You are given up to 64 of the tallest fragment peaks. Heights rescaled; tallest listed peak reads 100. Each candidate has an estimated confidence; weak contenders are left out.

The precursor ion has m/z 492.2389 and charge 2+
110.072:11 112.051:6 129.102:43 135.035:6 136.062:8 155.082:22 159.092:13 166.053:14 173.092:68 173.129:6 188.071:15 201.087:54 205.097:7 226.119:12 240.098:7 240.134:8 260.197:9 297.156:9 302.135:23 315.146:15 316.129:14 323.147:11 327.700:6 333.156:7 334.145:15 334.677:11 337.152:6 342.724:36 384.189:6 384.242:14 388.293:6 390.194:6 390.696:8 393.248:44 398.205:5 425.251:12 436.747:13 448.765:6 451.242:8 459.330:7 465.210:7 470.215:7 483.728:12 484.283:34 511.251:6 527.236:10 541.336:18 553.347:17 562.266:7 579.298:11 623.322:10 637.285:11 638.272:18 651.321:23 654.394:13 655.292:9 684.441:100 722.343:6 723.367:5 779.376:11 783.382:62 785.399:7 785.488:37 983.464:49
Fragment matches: 173.092 [a2+], 201.087 [b2+], 983.464 [precursor+], 651.321 [b6+], 638.272 [y5-NH3+], 315.146 [y2-H2O+], 316.129 [y2-NH3+], 159.092 [immonium W], 483.728 [precursor-NH3++], 779.376 [b7+], 110.072 [immonium H], 323.147 [int(QGH)], 623.322 [a6+], 527.236 [y4+], 655.292 [y5+], 451.242 [int(KQGH)], 333.156 [y2+], 470.215 [y3+], 205.097 [y1+], 390.194 [b7++]
Hits: {"AEKQGHQW": 0.99}
Theoretical neutral mass: 982.4621 Da
Precursor error: +1.2 ppm
Matched intensity: 33%

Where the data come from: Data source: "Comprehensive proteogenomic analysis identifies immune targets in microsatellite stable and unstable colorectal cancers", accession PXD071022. Sample origin: Homo sapiens. Protease: none. Instrument: Orbitrap Ascend.